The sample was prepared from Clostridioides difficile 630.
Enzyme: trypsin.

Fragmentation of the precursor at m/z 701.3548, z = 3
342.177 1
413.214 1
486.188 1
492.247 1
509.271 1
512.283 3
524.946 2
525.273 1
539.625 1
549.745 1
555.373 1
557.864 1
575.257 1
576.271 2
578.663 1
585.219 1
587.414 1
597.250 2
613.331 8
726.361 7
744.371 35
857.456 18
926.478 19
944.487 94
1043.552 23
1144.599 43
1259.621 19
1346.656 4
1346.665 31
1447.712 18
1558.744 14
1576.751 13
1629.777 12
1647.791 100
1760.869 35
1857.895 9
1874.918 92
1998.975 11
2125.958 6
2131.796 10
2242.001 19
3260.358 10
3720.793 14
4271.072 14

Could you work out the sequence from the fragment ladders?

Converting the precursor at m/z 701.3548 (3+) to neutral mass gives 2101.043 Da.

Start at 19.018 (water plus a proton) and follow the y series from the C-terminus:
y? 413.214: +394.196 = a stretch that the mass alone does not identify
y? 512.283: +99.069 = V
y? 613.331: +101.048 = T
y? 744.371: +131.040 = M
y? 857.456: +113.085 = L/I
y? 944.487: +87.031 = S
y? 1043.552: +99.065 = V
y? 1144.599: +101.047 = T
y? 1259.621: +115.022 = D
y? 1346.665: +87.044 = S
y? 1447.712: +101.047 = T
y? 1576.751: +129.039 = E
y? 1647.791: +71.040 = A
y? 1760.869: +113.078 = L/I
y? 1874.918: +114.049 = N
Last y -> MH+ (whole peptide): 227.13 = a gap that could be A + R, or L/I + N, or Q + V

Partial sequence: (227.13 Da)NLAETSDTVSLMTV(394.196 Da). Mass does not tell L from I, so L stands for either.

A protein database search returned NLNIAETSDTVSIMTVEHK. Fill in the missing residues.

- NL: calculated 227.127, observed 227.13
- EHK: calculated 394.196, observed 394.196
Total: 2101.036 Da calculated, 2101.043 Da from the precursor.

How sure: high, 99%
Labelled peaks: 342.177 (b3); 413.214 (y3); 509.271 (b5-NH3); 512.283 (y4); 613.331 (y5); 726.361 (y6-H2O); 744.371 (y6); 857.456 (y7); 926.478 (y8-H2O); 944.487 (y8); 1043.552 (y9); 1144.599 (y10); 1259.621 (y11); 1346.665 (y12); 1447.712 (y13); 1558.744 (y14-H2O); 1576.751 (y14); 1629.777 (y15-H2O); 1647.791 (y15); 1760.869 (y16); 1857.895 (y17-NH3); 1874.918 (y17)